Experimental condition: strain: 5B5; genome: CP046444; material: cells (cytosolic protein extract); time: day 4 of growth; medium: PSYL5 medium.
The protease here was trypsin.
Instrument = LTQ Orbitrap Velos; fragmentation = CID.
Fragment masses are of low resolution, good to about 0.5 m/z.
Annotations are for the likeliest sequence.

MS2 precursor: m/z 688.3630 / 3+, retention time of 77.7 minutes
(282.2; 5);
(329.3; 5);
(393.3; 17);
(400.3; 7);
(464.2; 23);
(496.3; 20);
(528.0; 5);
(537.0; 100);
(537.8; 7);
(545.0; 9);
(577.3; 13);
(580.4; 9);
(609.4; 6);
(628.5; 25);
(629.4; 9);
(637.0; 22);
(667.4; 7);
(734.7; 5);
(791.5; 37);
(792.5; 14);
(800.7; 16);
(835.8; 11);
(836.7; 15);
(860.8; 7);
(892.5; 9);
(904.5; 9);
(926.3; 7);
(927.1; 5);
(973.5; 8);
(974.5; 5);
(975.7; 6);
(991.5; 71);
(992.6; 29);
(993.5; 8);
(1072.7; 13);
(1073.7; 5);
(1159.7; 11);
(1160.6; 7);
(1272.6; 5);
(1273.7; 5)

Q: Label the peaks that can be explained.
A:
393.3 → y3 +AM[Oxidation]R
464.2 → y4 +A
577.3 → y5 +L
791.5 → y7 +VD
904.5 → y8 +I
975.7 → y9 +A
1072.7 → y10 +P
537.0 → y10^2+
860.8 → y16^2+
926.3 → y17^2+ +M
892.5 → b8
991.5 → b9 +V
496.3 → b9^2+
545.0 → b10^2+ +P
1159.7 → b11 +A
580.4 → b11^2+
1272.6 → b12 +I
637.0 → b12^2+
800.7 → b15^2+ +VDL
835.8 → b16^2+ +A
528.0 → y10-18^2+
973.5 → b9-18 or y18-18^2+
792.5 → y7 isotope
992.6 → b9 isotope
1073.7 → y10 isotope
1160.6 → b11 isotope
1273.7 → b12 isotope

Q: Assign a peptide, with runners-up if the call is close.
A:
1) VLMQDFTGVPAIVDLAAM[Oxidation]R (confident)

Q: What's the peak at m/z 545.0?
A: The ion b10^2+ accounts for m/z 545.0: the first 10 residues (VLMQDFTGVP), charge 2+.

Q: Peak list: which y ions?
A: y3, y4, y5, y7, y8, y9, y10, y16 and y17.